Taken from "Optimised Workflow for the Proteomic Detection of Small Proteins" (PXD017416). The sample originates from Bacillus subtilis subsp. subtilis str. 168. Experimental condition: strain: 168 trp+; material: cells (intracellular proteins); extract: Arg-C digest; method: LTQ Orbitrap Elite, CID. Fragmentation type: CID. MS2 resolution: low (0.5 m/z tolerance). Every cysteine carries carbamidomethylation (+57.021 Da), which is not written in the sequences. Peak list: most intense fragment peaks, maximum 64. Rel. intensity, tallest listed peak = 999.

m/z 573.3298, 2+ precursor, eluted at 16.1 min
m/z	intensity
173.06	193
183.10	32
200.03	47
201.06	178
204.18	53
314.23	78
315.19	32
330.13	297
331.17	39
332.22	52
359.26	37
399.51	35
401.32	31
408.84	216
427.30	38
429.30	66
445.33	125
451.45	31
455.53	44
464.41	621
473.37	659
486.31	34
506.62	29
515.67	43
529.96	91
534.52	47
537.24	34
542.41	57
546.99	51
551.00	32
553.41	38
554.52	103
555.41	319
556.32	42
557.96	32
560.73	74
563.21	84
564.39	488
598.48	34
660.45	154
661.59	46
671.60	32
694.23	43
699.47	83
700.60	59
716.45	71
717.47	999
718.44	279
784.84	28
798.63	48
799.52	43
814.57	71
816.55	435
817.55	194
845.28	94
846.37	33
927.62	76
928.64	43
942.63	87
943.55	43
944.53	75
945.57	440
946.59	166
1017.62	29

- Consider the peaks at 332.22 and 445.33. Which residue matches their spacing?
  Subtraction gives 113.11, which matches the residue mass of leucine or isoleucine (L/I) (113.08).

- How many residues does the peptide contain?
  Peptide length = 11 residues.

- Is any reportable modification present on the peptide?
  No reportable modification.

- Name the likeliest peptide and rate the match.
    SIEVGSKLQGK, 99%

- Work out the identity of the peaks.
  - a2, 173.06
- b2-H2O, 183.10
- b2, 201.06
- y2, 204.18
- y3-H2O, 314.23
- b3, 330.13
- y3, 332.22
- y7^2+, 359.26
- a4, 401.32
- y8^2+, 408.84
- y4-H2O, 427.30
- b4, 429.30
- y4, 445.33
- y9-H2O^2+, 464.41
- y9^2+, 473.37
- b5, 486.31
- y10^2+, 529.96
- b6-H2O or y5-H2O, 555.41
- precursor-H2O^2+, 564.39
- y6, 660.45
- y6 13C, 661.59
- y7-H2O, 699.47
- y7, 717.47
- y7 13C, 718.44
- b8, 814.57
- y8, 816.55
- y8 13C, 817.55
- y9-H2O, 927.62
- b9, 942.63
- b9 13C, 943.55
- y9, 945.57
- y9 13C, 946.59

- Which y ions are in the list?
  y2, y3, y4, y6, y7, y8, y9 and y10.

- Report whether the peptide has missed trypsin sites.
  Cleavage was missed after K7, for a total of 1.

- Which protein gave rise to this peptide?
  Uncharacterized protein YabR (yabR, P37560), residues 2 to 12.